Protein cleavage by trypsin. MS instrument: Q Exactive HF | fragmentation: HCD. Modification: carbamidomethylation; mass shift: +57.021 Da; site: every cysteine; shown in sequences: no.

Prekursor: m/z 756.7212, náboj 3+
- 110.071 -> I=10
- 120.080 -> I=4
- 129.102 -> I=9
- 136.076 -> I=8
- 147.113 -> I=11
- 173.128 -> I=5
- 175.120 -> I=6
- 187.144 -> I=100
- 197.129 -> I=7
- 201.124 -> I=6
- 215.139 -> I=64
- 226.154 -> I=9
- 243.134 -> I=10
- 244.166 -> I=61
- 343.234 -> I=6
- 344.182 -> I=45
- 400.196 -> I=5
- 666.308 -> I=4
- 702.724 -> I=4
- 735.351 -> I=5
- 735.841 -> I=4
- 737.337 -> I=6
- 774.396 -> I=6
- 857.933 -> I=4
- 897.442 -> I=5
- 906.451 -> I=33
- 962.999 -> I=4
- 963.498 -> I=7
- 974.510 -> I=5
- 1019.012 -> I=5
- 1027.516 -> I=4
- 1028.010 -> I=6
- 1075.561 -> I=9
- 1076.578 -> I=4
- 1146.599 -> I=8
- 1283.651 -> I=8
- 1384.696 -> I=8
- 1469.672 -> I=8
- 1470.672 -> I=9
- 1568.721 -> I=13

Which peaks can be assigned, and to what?
immonium H = 110.071, y1-H2O = 129.102, y1 = 147.113, internal-SL-CO = 173.128, a2 = 187.144, b2-H2O = 197.129, internal-SL = 201.124, b2 = 215.139, y2-H2O = 226.154, internal-LE = 243.134, y2 = 244.166, y3 = 343.234, b3 = 344.182, y8 = 774.396, y17^2+ = 857.933, y18-H2O^2+ = 897.442, y18^2+ = 906.451, y19^2+ = 962.999, y19^2+ isotope = 963.498, y10 = 974.510, y20^2+ = 1027.516, y20^2+ isotope = 1028.010, y11 = 1075.561, y12 = 1146.599, y13 = 1283.651, y14 = 1384.696

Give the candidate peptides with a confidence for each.
TLELPSGWTHATSLSSAGEVPK [0.99]

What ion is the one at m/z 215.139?
That's b2 at m/z 215.139, in other words the first 2 residues (TL), charge 1+.

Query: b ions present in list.
b2 and b3.